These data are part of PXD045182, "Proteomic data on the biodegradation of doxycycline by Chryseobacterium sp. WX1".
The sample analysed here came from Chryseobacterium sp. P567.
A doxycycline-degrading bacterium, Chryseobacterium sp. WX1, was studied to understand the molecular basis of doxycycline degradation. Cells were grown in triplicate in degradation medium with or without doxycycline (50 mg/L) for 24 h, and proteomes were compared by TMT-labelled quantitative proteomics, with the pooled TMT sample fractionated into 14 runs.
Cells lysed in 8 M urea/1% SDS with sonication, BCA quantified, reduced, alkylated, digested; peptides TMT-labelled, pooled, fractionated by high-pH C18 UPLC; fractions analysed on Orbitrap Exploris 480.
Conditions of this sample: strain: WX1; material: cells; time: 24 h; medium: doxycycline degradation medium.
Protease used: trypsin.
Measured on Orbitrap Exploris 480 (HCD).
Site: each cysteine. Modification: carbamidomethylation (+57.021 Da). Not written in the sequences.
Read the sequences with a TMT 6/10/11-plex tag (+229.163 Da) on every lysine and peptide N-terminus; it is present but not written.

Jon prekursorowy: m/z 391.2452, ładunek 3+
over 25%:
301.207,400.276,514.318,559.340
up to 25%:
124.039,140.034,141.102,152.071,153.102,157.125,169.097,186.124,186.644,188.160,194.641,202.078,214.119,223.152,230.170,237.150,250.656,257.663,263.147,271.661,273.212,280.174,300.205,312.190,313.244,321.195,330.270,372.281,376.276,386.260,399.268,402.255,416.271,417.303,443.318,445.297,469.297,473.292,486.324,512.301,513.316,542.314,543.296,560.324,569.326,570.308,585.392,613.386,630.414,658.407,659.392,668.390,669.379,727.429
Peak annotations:
186.124  VN-CO internal
214.119  VN internal
223.152  y2++
230.170  cleaved tag
271.661  y3-NH3++
273.212  a1+
280.174  y3++
301.207  b1+
321.195  y4-NH3++
372.281  a2+
376.276  y1+
400.276  b2+
445.297  y2+
486.324  a3+
514.318  b3+
542.314  y3-NH3+
559.340  y3+
585.392  a4+
613.386  b4+
658.407  y4+
727.429  b5+
Top hit: AVNVNS[Dehydrated]K (good, 90%)
PTMs: dehydration on S6
Calculated mass: 1170.7127 Da
Error: +1.0 ppm
Neutral mass: 1170.714 Da